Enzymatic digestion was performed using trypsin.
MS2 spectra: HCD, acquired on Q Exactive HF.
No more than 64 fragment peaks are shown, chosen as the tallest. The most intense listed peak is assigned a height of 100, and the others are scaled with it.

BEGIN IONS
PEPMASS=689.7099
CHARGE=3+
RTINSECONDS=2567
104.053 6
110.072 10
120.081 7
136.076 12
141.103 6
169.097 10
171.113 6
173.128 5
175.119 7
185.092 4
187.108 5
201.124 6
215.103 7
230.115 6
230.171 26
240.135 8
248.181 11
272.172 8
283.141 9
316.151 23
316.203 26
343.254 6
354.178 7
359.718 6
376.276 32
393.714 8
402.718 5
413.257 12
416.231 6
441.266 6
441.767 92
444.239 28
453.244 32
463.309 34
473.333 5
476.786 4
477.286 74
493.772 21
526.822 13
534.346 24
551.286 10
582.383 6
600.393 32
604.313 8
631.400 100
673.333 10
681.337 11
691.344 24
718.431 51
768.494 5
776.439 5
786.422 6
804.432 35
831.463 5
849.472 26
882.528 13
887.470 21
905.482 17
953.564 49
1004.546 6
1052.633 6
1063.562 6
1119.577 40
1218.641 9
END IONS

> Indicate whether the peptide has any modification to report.
Yes, the peptide has a TMT 6/10/11-plex tag on the N-terminus and a TMT 6/10/11-plex tag on K16.

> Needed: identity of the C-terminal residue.
K = lysine.

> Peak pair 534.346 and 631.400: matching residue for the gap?
Observed 97.054, residue mass 97.053, matched to proline (P).

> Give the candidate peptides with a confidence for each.
[TMT6plex]-ADTSSLTVDVMSPASK[TMT6plex] (high)

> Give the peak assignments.
104.05	immonium M
141.10	int. PA-28
169.10	int. PA
173.13	int. SL-28
185.09	int. SP
187.11	int. VD-28
201.12	int. SL
215.10	int. VD
230.17	intact tag
316.15	int. TVD
316.20	y4^2+
359.72	y5^2+
376.28	y1
416.23	b2
463.31	y2
534.35	y3
604.31	b4
631.40	y4
673.33	b5-18
691.34	b5
718.43	y5
776.44	a6
786.42	b6-18
804.43	b6
831.46	y6-18
849.47	y6
887.47	b7-18
905.48	b7
1004.55	b8
1063.56	y8
1119.58	b9
1218.64	b10

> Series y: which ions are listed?
y1, y2, y3, y4, y5, y6 and y8.

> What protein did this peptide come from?
Golgi reassembly-stacking protein 2 (Gorasp2, Q9R064), residues 407 to 422.

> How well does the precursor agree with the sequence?
The computed m/z is 689.7063; the error is therefore +5.2 ppm.